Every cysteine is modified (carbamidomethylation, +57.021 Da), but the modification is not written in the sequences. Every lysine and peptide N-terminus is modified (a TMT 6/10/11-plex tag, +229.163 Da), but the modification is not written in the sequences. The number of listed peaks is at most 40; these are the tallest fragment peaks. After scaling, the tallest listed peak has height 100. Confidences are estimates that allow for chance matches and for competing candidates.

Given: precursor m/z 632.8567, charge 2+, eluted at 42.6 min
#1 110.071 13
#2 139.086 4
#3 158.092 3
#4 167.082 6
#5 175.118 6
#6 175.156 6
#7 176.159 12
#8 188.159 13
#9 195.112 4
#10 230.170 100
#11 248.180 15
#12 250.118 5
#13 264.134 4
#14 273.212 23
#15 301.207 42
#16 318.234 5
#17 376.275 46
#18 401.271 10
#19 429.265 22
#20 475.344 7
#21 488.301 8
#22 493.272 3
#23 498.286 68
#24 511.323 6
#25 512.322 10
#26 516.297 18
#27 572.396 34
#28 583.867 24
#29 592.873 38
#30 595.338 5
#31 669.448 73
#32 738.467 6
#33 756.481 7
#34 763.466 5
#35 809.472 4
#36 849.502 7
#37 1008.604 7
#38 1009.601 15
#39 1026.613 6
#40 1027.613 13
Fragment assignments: y1 = 376.275; y2 = 475.344; y3 = 572.396; y4 = 669.448; b1 = 301.207; b2 = 429.265; y5-H3PO4 = 738.467; b3-H3PO4 = 498.286; b4-H3PO4 = 595.338; a1 = 273.212; a2 = 401.271; precursor-H3PO4^2 = 583.867; internal PP = 195.112; intact tag = 230.170
Possible sequences:
1. AQS[+79.9663]PPVK [confident, 99%]
Molecular formula: C48[13C]8H96N11[15N]2O17P; Calculated mass: 1263.6994 Da; Explained intensity: 66%; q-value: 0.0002; Measured neutral mass: 1263.699 Da; Stretches of unproven order: none

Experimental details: This one is from Homo sapiens. Experimental condition: strain: KKU-100; material: biliary tract cancer cells; extract: IMAC phosphopeptide enrichment. Enzyme: trypsin. Mass spectrometer used: Q Exactive.